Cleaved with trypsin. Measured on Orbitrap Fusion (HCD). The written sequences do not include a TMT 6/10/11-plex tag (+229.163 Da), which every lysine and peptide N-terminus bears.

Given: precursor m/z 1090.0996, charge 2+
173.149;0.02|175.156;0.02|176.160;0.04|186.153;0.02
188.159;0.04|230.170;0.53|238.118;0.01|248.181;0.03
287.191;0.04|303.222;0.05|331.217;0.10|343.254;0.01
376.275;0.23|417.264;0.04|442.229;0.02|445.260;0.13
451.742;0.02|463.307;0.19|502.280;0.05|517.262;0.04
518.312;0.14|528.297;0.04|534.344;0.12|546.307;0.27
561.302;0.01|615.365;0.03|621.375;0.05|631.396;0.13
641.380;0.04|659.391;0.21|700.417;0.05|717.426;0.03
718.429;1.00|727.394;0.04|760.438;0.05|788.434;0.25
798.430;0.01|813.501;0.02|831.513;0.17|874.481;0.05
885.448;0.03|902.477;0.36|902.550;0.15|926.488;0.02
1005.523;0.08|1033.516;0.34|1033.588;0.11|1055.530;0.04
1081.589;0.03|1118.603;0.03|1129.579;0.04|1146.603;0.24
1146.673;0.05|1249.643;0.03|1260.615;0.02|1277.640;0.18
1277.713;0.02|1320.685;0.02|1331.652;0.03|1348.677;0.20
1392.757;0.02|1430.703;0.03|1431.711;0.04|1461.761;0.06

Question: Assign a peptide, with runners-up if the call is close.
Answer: TNTIENMLMALPSASK - almost certain, 99%

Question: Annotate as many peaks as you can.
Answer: 230.170 -> tag ion; 303.222 -> a1; 331.217 -> b1; 376.275 -> y1; 417.264 -> a2; 445.260 -> b2; 463.307 -> y2; 518.312 -> a3; 528.297 -> b3-H2O; 534.344 -> y3; 546.307 -> b3; 621.375 -> y4; 631.396 -> a4; 641.380 -> b4-H2O; 659.391 -> b4; 700.417 -> y5-H2O; 718.429 -> y5; 760.438 -> a5; 788.434 -> b5; 813.501 -> y6-H2O; 831.513 -> y6; 874.481 -> a6; 885.448 -> b6-NH3; 902.477 -> b6; 902.550 -> y7; 1005.523 -> a7; 1033.516 -> b7; 1033.588 -> y8; 1081.589 -> precursor-NH3(2+); 1118.603 -> a8; 1129.579 -> b8-NH3; 1146.603 -> b8; 1146.673 -> y9; 1249.643 -> a9; 1260.615 -> b9-NH3; 1277.640 -> b9; 1277.713 -> y10; 1320.685 -> a10; 1331.652 -> b10-NH3; 1348.677 -> b10; 1461.761 -> b11